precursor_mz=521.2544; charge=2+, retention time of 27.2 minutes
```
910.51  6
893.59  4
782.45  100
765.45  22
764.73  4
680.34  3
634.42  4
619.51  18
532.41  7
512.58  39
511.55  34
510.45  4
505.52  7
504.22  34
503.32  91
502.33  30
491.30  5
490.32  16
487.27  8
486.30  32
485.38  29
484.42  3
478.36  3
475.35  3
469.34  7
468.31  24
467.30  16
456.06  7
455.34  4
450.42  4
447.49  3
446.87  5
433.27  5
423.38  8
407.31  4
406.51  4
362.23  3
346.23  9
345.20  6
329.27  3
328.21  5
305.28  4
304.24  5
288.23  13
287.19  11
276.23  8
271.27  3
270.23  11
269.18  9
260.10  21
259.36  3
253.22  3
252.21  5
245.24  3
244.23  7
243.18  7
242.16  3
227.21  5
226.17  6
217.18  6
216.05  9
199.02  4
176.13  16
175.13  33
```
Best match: MQYSGLQSK (confidence 99%)
Chemical formula: C44H72N12O15S
Peak annotations:
782.45	y_7+
512.58	p-H2O++
765.45	y_7-NH3+
260.10	b_2+
619.51	y_6+
423.38	b_3+
532.41	y_5+
243.18	b_2-NH3+
345.20	y_3-NH3+
910.51	y_8+
510.45	b_4+
893.59	y_8-NH3+
680.34	b_6+
242.16	b_2-H2O+
475.35	y_4+
362.23	y_3+

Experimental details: In terms of species, the sample is from Bacteroides thetaiotaomicron. Bacteroides thetaiotaomicron strain 3731 was grown on seaweed-derived carrageenan or galactose as the sole carbon source, in triplicate. Soluble, secreted and membrane proteomes were enriched and analysed by LC-MS/MS to find proteins used in seaweed polysaccharide degradation. Recorded for this sample: strain: 3731. Digest: trypsin. The mass spectrometer used was LTQ Orbitrap Classic, with CID as the fragmentation method. Expect fragment mass errors of up to 0.5 m/z.